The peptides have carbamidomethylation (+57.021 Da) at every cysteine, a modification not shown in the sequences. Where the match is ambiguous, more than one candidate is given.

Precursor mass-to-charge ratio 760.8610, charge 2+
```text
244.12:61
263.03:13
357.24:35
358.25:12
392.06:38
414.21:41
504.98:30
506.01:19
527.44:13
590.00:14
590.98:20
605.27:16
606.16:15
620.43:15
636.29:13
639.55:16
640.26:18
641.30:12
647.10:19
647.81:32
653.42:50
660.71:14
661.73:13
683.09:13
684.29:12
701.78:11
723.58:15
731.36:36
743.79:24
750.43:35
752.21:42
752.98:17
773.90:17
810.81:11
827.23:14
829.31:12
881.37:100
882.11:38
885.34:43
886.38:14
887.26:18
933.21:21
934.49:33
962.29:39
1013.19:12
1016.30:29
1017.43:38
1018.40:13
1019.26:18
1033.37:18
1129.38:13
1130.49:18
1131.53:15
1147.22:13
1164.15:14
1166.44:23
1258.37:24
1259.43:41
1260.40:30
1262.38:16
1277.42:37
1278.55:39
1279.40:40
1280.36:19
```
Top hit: MMEIMDENLGLPK (near certain, 99%)
Modifications: none; Chemical formula: C64H109N15O21S3; Calculated mass: 1519.7085 Da; Share of listed intensity explained: 29%; Measured neutral mass: 1519.707 Da; Stretches of unproven order: D6-N8, P12-K13
Fragment ions:
y2: 244.12
y8: 885.34
b11-H2O: 1259.43
y4: 414.21
b3: 392.06
b11: 1277.42
y3: 357.24
b4: 504.98
y9: 1016.30
y11: 1258.37
y8 isotope: 886.38
b5: 636.29
b2: 263.03
y5: 527.44
y10: 1129.38
y3 isotope: 358.25

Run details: The proteins had been digested by trypsin. Fragmentation mode: CID. Low-resolution MS/MS; allow 0.5 m/z on fragment masses.